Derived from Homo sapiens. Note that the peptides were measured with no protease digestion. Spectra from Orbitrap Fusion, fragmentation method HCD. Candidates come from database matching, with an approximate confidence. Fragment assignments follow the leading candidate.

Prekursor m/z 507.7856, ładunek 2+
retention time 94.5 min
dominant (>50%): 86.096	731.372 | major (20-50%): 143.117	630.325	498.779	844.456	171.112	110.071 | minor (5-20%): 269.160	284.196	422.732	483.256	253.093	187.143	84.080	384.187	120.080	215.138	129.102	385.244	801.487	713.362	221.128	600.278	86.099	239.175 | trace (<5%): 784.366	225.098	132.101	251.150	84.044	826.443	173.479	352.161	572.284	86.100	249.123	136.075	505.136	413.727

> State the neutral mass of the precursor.
First m/z − 1.00728, then × 2: 1013.557 Da.

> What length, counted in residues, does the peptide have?
A total of 9 residues.

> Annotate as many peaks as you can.
  86.096 immonium L/I
  110.071 immonium H
  120.080 immonium F
  132.101 y1
  143.117 a2
  171.112 b2
  187.143 int. LT-CO
  215.138 int. LT
  221.128 int. TF-CO
  225.098 int. DH-CO
  249.123 int. TF
  251.150 y2-H2O
  253.093 int. DH
  269.160 y2
  284.196 b3
  352.161 int. VDH
  384.187 y3
  385.244 b4
  413.727 y7-H2O++
  422.732 y7++
  483.256 y4
  498.779 precursor-H2O++
  630.325 y5
  713.362 y6-H2O
  731.372 y6
  826.443 y7-H2O
  844.456 y7

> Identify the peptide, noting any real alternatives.
GLLTFVDHL
Confidence in the match: almost certain
Other possibilities: n/a

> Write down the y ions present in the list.
y1, y2, y3, y4, y5, y6 and y7.